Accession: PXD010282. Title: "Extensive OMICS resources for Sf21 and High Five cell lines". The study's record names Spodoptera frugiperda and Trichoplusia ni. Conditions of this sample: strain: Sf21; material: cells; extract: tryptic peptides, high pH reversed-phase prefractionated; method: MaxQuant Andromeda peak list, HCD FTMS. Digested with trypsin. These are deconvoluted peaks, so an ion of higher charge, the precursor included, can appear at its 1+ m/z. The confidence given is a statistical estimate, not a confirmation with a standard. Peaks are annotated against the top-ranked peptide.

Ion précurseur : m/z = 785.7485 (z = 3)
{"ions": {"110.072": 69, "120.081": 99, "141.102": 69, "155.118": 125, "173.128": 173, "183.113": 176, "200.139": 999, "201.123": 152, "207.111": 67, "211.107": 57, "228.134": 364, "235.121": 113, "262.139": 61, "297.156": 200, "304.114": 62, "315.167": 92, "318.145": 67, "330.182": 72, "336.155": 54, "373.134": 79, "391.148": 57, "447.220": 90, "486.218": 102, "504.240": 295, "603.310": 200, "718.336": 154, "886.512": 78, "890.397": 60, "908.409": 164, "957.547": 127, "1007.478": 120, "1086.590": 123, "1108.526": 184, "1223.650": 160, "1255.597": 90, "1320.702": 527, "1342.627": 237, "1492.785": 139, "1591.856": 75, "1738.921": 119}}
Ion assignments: Imm-H = 110.072, Imm-F = 120.081, a2 = 173.128, b2-H2O = 183.113, b2 = 201.123, int GGI = 228.134, int SDT = 304.114, int SSDT = 391.148, b5-H2O = 486.218, y9 = 886.512, y10 = 957.547, y11 = 1086.590, y12 = 1223.650, y13 = 1320.702, y15 = 1492.785, y16 = 1591.856, y17 = 1738.921
Match: ISSDTIFVTAPHEATGGIIGVNR [fairly high]
Modified residues: none | Elemental formula: C103H167N29O34 | Calculated monoisotopic mass: 2354.2230 Da | Precursor mass error: +0.3 ppm | Explained intensity: 42% | Cleavages seen: 9 of 22 | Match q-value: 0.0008 | Observed mass: 2354.224 Da | Order not shown by the fragments: I1-S2, S3-I6, T9-A10, T15-R23